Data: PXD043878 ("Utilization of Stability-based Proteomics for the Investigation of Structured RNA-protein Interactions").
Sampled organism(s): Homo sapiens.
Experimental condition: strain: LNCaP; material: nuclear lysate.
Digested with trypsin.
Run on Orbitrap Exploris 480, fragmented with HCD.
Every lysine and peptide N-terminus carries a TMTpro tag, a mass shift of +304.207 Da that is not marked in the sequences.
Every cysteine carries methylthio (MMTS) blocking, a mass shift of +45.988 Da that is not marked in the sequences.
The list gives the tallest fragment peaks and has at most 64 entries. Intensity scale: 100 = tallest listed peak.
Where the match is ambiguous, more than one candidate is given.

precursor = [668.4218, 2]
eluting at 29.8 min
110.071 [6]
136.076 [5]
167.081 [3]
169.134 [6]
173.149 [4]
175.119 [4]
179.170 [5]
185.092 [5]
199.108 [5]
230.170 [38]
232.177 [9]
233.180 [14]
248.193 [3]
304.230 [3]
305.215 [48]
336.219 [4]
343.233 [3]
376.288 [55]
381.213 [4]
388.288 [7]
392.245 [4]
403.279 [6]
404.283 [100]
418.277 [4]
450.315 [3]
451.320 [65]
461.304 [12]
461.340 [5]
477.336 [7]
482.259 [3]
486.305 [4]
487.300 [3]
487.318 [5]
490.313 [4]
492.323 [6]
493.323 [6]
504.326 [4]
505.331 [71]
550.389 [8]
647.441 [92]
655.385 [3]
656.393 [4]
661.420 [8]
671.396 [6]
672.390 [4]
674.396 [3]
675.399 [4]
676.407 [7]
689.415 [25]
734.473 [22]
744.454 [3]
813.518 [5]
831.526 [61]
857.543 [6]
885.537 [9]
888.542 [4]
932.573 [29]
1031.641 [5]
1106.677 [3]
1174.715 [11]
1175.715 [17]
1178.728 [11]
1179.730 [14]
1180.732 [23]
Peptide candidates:
* VTPSPVK, probability 99%
Formula: C49[13C]14H108N10[15N]4O16 | Calculated mass: 1334.8419 Da | Precursor error: -9.6 ppm | Bonds covered: 6 of 6 | Species: Homo sapiens | Precursor neutral mass: 1334.829 Da | Peptide ends: one end was not made by the enzyme | Residues the ladder does not order: none
Labelled peaks: {"internal PS-H2O": 167.081, "internal PS": 185.092, "internal TP": 199.108, "tag ion": 305.215, "a_1": 376.288, "internal PSPV": 381.213, "b_1": 404.283, "y_1": 451.320, "a_2": 477.336, "b_2-H2O": 487.318, "b_2": 505.331, "y_2": 550.389, "y_3": 647.441, "a_4": 661.420, "b_4": 689.415, "y_4": 734.473, "y_5-H2O": 813.518, "y_5": 831.526, "a_6": 857.543, "b_6": 885.537, "y_6": 932.573}